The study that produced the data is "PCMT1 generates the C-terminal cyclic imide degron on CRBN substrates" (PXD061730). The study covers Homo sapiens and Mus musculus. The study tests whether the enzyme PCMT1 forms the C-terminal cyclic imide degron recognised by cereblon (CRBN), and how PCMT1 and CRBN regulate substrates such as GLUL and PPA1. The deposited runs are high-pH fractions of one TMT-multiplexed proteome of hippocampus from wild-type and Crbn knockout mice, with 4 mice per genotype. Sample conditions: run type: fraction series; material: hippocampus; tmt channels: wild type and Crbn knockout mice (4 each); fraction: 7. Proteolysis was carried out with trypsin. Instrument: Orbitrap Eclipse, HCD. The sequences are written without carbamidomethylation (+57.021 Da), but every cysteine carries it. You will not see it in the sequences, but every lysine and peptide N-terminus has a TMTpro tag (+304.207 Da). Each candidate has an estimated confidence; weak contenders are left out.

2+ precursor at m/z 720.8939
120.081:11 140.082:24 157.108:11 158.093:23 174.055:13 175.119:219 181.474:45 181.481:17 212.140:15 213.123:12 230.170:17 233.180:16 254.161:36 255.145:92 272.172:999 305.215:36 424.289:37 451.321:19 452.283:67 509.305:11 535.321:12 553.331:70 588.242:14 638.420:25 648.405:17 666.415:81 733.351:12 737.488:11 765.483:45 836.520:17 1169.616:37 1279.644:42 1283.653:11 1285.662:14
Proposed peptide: FTLVAW(diox)DPR [probable]
PTMs: dioxidation on W6 | Elemental formula: C61[13C]7H102N14[15N]2O18 | Precursor mass error: -0.1 ppm | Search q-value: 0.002 | Protein match: Serine hydrolase BPHL (Bphl, Q8R164) | Position in protein: 89-97 | Species: Mus musculus | Precursor neutral mass: 1439.773 Da | Residues the ladder does not order: W6-D7
Assignments: 175.12: y(1), 272.17: y(2), 452.28: b(1), 553.33: b(2), 666.42: b(3), 765.48: b(4), 836.52: b(5), 1169.62: b(7), 157.11: y(1)-H2O, 158.09: y(1)-NH3, 254.16: y(2)-H2O, 255.15: y(2)-NH3, 588.24: y(4)-NH3, 535.32: b(2)-H2O, 648.41: b(3)-H2O, 424.29: a(1), 638.42: a(3), 737.49: a(4), 120.08: imm. F, 305.22: whole tag